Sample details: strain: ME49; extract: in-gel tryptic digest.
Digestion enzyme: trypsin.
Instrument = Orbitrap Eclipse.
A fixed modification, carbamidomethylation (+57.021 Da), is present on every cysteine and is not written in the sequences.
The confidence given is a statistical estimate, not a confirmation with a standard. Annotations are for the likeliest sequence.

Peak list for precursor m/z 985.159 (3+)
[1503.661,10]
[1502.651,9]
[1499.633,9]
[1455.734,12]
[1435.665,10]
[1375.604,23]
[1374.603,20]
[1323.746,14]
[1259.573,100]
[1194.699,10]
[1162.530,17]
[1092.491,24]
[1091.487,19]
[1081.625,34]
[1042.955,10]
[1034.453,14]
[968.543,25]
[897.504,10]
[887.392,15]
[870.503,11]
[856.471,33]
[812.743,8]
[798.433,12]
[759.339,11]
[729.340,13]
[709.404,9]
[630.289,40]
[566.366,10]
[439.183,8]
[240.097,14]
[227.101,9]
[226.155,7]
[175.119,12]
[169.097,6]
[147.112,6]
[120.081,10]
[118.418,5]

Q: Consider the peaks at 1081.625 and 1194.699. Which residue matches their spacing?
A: The peaks are 113.074 apart, matching leucine or isoleucine (L/I) with residue mass 113.084.

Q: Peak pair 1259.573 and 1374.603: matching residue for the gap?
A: The gap comes to 115.030. The residue that fits is aspartate (D), residue mass 115.027.

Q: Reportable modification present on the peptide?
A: Nope.

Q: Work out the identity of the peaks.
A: 1259.573: y(10)+, 630.289: y(4)+, 1081.625: b(11)+, 968.543: b(10)+, 1092.491: y(8)+ 13C, 1375.604: y(11)+ 13C, 1374.603: y(11)+, 1091.487: y(8)+, 1162.530: y(9)+, 887.392: y(6)+, 1034.453: y(7)+, 1323.746: b(13)+, 175.119: y(1)+, 759.339: y(5)+, 120.081: imm F, 897.504: b(9)+, 1503.661: y(12)+ 13C, 1194.699: b(12)+, 1502.651: y(12)+, 169.097: PA internal

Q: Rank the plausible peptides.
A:
  IGILDKEGAALIEQQDPAGFQEYYER, very high, 99%

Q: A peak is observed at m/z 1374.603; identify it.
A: m/z 1374.603 is labelled y(11)+, which refers to the last 11 residues (DPAGFQEYYER), charge 1+.